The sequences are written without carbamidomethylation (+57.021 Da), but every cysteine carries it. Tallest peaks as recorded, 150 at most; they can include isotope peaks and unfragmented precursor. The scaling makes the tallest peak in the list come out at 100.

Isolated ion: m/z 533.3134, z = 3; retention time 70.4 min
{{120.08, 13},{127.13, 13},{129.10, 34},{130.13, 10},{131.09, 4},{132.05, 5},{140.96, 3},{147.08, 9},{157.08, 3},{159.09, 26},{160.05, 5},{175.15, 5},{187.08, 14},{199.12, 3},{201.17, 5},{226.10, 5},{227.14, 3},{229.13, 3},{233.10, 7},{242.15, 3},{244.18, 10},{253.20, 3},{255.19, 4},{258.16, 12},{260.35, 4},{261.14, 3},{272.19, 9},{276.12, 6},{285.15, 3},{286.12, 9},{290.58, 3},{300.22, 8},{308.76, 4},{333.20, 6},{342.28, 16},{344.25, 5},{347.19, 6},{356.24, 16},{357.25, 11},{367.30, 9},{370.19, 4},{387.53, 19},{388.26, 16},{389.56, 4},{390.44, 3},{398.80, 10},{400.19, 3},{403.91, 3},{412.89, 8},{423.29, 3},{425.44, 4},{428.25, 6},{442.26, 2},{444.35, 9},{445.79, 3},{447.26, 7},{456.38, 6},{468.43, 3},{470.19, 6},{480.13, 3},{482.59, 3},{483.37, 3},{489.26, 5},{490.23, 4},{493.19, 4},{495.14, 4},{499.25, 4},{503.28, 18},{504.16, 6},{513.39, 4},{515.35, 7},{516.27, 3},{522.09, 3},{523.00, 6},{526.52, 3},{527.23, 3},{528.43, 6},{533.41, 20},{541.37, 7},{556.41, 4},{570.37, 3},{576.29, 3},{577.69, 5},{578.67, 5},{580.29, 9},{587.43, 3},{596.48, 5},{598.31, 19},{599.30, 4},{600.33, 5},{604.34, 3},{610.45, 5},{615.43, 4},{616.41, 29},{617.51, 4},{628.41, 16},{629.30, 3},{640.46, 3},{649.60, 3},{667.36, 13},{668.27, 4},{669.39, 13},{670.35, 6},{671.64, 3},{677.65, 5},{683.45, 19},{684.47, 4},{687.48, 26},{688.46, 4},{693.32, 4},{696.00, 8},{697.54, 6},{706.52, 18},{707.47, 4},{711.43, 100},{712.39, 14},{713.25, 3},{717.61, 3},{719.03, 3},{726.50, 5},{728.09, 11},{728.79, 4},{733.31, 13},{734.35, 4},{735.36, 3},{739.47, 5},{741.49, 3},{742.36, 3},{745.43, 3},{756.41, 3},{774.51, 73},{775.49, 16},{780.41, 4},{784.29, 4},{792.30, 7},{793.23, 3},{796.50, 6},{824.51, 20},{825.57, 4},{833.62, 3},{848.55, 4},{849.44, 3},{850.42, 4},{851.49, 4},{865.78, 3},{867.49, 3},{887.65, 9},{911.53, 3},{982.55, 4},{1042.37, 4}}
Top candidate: DAGRPTLISALDKIK
Confidence in the match: 99%
Next best: nothing close
Modified residues: none; Calculated mass: 1596.9199 Da; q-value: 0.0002; From protein: Uncharacterized protein (HKX05_05235, A0A7Y7QYL0); Protein positions: 40-54; Neutral mass: 1596.918 Da
Explained peaks: y1 at 147.08, y3 at 388.26, y4 at 503.28, y5 at 616.41, y6 at 687.48, y7 at 774.51, y8 at 887.65, y8 2+ at 444.35, y13 2+ at 706.52, b2 at 187.08, b3 at 244.18, b4 at 400.19, b6 at 598.31, b7 at 711.43, b7 2+ at 356.24, b8 at 824.51, b9 at 911.53, b10 at 982.55, y1-H2O at 129.10, b6-H2O at 580.29, a2 at 159.09, y4 13C at 504.16, b6 13C at 599.30, y5 13C at 617.51, y6 13C at 688.46, b7 13C at 712.39, y7 13C at 775.49, b8 13C at 825.57

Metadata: Organisms in this study: Rhizobium sp. Leaf68 and Sphingomonas sp. Leaf257. Proteolysis: trypsin. Acquisition: HCD on Orbitrap Fusion. Fragment tolerance: 0.5 m/z.